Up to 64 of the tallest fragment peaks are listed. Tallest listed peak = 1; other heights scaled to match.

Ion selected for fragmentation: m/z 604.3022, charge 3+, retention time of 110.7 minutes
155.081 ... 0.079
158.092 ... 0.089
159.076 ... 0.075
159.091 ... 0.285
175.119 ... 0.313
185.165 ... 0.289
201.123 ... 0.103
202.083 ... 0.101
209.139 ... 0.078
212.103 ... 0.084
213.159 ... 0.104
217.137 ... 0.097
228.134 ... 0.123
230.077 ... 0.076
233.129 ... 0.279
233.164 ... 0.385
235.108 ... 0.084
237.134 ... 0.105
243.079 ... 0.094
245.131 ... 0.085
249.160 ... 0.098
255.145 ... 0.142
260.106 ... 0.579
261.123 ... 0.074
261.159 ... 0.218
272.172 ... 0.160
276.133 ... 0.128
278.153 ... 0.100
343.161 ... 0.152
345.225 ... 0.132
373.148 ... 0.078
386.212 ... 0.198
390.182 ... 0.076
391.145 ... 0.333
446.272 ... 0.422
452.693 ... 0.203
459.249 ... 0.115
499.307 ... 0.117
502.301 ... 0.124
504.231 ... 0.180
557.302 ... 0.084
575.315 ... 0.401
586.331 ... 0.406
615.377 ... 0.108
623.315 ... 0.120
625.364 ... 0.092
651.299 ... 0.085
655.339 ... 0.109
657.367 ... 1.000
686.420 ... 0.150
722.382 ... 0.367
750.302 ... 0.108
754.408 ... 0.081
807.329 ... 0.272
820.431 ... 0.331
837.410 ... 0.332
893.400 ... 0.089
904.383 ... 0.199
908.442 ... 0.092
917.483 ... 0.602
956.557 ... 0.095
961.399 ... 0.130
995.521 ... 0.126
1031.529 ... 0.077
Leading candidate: FILNDVSNADFETGLR, 0.99
Elemental formula: C80H123N21O27
Monoisotopic mass: 1809.8897 Da
Error: -2.7 ppm
Share of listed intensity explained: 25%
Bond coverage: 8 of 15
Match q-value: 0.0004
From protein: Uncharacterized protein (SPO1046, Q5LUK8)
Organism: Ruegeria pomeroyi
Observed mass: 1809.885 Da
Ion assignments:
175.119 → y1
345.225 → y3
446.272 → y4
575.315 → y5
722.382 → y6
837.410 → y7
908.442 → y8
261.159 → b2
158.092 → y1-NH3
557.302 → y5-H2O
233.164 → a2
343.161 → int. LND
Probable second peptide in the scan: MQMIFQNPYASLNPR, charge 3, m/z 603.96; its peaks: b2 260.106, y2 272.172, y3 386.212, b3 391.145, b4 504.231, y5 586.331, b5 651.299, y6 657.367, y7 820.431, b7 893.400, y8 917.483, y9 1031.529

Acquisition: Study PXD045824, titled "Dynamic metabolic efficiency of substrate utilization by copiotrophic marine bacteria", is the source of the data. Species listed for the study: Alteromonas macleodii and Ruegeria pomeroyi DSS-3. Proteins were proteolysed with trypsin. Acquired on Orbitrap Fusion.